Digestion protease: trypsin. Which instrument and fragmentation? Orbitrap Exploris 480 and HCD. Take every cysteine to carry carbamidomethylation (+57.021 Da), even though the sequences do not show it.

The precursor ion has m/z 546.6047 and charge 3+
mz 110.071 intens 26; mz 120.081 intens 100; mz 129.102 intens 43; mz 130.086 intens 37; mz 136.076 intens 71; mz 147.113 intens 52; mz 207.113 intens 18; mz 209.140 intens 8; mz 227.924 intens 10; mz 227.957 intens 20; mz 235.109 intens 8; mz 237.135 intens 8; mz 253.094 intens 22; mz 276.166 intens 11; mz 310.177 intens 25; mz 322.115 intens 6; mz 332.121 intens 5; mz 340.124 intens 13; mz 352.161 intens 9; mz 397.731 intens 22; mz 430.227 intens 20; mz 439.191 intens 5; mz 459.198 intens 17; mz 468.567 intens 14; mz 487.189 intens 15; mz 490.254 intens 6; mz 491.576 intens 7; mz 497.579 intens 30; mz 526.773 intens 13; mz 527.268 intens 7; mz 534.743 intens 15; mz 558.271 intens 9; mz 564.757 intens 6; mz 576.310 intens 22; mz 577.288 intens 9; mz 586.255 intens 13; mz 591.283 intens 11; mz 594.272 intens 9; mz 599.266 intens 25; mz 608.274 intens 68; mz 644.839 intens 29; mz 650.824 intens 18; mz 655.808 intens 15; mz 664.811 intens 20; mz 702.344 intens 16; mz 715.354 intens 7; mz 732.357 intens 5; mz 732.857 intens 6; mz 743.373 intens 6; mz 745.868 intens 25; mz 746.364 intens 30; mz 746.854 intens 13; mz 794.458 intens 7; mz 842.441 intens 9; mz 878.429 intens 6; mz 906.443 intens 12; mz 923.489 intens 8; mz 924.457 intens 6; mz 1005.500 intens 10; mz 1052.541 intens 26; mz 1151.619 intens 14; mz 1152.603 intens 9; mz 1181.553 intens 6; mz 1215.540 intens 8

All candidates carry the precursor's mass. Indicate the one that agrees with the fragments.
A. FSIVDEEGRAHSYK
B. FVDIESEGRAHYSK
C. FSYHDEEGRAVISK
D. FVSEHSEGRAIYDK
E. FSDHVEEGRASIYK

FSDHVEEGRASIYK, labeled E. Counting the matched b and y ions gives 6 for A, 2 for B, 4 for C, 2 for D and 19 for E.

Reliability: 0.99
Identified fragments:
120.081  imm F
136.076  imm Y
608.274  b(11)^2
147.113  y(1)
129.102  y(1)-H2O
130.086  y(1)-NH3
746.364  y(13)^2 M+1
497.579  y(13)^3
644.839  y(11)^2
110.071  imm H
1052.541  y(9)
310.177  y(2)
599.266  b(11)-H2O^2
745.868  y(13)^2
576.310  y(10)^2
253.094  internal-DH
397.731  y(7)^2
430.227  y(11)^3
664.811  b(12)^2
207.113  a(2)
459.198  a(4)
702.344  y(12)^2
655.808  b(12)-H2O^2
487.189  b(4)
468.567  y(12)^3
1151.619  y(10)
340.124  internal-SDH
586.255  b(5)
526.773  y(9)^2
352.161  internal-DHV
558.271  a(5)
209.140  internal-HV-CO
923.489  y(8)
237.135  internal-HV
1215.540  b(11)
235.109  b(2)
794.458  y(7)
322.115  internal-SDH-H2O
564.757  b(10)^2
439.191  internal-SDHV
332.121  b(3)-H2O